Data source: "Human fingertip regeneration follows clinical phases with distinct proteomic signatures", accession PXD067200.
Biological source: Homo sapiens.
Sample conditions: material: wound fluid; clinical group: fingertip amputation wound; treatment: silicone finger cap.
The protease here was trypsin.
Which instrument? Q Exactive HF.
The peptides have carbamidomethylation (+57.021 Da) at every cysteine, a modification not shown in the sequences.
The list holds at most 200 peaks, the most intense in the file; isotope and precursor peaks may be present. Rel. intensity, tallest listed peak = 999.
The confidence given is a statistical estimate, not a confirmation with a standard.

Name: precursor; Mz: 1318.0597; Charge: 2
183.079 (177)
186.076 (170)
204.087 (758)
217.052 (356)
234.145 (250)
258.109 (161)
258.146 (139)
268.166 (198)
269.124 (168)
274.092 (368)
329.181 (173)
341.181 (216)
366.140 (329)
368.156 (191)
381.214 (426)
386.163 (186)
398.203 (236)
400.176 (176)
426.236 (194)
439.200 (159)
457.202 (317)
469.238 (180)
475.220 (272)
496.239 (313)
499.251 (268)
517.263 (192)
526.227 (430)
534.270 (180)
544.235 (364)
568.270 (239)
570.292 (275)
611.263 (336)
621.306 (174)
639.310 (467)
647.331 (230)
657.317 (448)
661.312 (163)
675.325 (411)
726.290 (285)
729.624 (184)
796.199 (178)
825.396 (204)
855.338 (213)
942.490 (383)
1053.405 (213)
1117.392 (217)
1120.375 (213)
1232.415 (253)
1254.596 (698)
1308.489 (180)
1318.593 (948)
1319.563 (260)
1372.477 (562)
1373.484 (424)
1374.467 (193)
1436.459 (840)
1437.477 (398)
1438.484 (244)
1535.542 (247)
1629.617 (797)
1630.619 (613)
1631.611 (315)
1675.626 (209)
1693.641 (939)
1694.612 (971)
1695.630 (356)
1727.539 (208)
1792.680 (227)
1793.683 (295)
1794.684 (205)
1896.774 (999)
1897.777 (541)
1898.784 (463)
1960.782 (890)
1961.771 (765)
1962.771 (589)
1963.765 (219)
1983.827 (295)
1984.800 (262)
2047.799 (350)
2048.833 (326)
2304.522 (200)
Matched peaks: 234.15: y2 +SK; 381.21: y3 +F; 496.24: y4 +D; 611.26: y5 +D; 726.29: y6 +D; 855.34: y7 +E; 1117.39: y9 +M[Oxidation]D; 1232.42: y10 +D; 1436.46: y12 +GM[Oxidation]; 1535.54: y13 +V; 1693.64: y15 +GT; 1792.68: y16 +V; 1960.78: y18 +PA; 2047.80: y19 +S; 258.15: b3 +GIS; 517.26: b6 +TSA; 675.33: b8 +AS; 942.49: b11 +PAV; 1372.48: y12-CH4SO; 1629.62: y15-CH4SO; 1675.63: y15-H2O; 1896.77: y18-CH4SO; 341.18: b4-H2O; 499.25: b6-H2O; 570.29: b7-H2O; 657.32: b8-H2O; 825.40: b10-H2O; 647.33: a8; 268.17: internal PAV; 329.18: internal AVGT; 426.24: internal PAVGT; 1373.48: y12-CH4SO isotope; 1630.62: y15-CH4SO isotope; 1631.61: y15-CH4SO 2nd isotope; 1793.68: y16 isotope; 1794.68: y16 2nd isotope; 1897.78: y18-CH4SO isotope; 1898.78: y18-CH4SO 2nd isotope; 1961.77: y18 isotope; 1962.77: y18 2nd isotope; 1963.77: y18 3rd isotope
Likeliest peptide: GISTSAASPAVGTVGM[Oxidation]DM[Oxidation]DEDDDFSK
Conf.: 0.99
Other possibilities: n/a
PTMs: oxidation on M16 and oxidation on M18 | Molecular formula: C106H167N27O47S2 | Calculated monoisotopic mass: 2634.0949 Da | Mass error: +3.8 ppm | Backbone bonds with an ion: 16 of 25 | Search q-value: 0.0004 | Protein's organism: Homo sapiens | Precursor neutral mass: 2634.105 Da